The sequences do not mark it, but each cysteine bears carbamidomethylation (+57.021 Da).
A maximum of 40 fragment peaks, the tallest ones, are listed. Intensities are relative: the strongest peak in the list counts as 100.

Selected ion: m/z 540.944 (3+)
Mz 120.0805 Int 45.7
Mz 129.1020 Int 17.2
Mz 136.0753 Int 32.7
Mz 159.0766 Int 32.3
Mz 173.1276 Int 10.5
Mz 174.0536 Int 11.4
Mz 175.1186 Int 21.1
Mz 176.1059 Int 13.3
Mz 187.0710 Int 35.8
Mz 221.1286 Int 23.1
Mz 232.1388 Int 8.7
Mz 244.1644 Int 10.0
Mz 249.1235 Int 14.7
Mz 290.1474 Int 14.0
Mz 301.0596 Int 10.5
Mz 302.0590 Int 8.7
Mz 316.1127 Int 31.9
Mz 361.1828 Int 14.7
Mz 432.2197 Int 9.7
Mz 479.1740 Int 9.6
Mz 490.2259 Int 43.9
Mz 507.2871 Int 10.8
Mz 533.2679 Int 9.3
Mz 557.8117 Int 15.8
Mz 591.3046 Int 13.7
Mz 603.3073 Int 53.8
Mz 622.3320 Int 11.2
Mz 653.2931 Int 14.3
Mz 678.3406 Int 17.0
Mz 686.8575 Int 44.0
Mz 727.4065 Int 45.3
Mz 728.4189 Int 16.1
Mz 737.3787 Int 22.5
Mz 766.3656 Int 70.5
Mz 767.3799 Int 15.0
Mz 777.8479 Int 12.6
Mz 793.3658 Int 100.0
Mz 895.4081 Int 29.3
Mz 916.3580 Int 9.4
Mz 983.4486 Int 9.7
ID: FTEETTGKPLQVDR, probability 99%
Molecular formula: C70H113N19O25
Theoretical neutral mass: 1619.8155 Da
Intensity explained: 30%
Bonds covered: 8 of 13
Precursor neutral mass: 1619.810 Da
Order not shown by the fragments: T6-K8, P9-V12
Ion assignments: immonium F (120.0805), y(6) (727.4065), y(12)^2 (686.8575), a(2) (221.1286), y(13)^2 (737.3787), y(1) (175.1186), y(12)-NH3^2 (678.3406), y(10)^2 (557.8117), b(2) (249.1235), y(2) (290.1474), y(11)^2 (622.3320), y(9)^2 (507.2871)

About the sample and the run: The protease here was trypsin. Note that the data were acquired on LTQ Orbitrap Elite with HCD fragmentation.